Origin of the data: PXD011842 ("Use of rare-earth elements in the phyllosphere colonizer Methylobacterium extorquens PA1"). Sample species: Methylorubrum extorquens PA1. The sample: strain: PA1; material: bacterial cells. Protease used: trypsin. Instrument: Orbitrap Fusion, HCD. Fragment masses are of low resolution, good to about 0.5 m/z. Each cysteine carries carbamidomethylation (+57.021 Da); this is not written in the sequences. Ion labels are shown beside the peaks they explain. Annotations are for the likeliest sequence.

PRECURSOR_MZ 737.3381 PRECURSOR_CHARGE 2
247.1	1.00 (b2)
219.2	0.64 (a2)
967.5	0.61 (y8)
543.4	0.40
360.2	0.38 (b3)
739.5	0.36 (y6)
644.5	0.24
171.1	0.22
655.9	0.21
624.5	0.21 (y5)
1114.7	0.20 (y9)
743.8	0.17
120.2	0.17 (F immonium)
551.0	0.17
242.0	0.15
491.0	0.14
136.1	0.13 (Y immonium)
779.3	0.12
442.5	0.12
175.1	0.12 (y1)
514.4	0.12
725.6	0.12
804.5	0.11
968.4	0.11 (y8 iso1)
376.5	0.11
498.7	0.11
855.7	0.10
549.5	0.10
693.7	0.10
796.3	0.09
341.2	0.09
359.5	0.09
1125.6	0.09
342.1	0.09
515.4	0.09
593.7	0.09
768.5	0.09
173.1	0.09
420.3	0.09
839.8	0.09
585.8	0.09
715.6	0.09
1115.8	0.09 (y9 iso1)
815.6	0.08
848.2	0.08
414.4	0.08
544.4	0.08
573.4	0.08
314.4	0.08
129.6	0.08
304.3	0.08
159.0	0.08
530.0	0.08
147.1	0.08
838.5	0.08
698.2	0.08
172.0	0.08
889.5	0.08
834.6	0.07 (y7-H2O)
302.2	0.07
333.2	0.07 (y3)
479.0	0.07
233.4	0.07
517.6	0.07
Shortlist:
1) DMIFDIDYQGTR 0.99
PTMs: none
Calculated monoisotopic mass: 1472.6606 Da
Error: +0.7 ppm
Explained intensity: 43%
Bonds covered: 7 of 11
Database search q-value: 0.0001
From protein: Guanylate kinase (gmk, A0A1S1P5K1)
Organism: Methylorubrum extorquens
Neutral mass: 1472.662 Da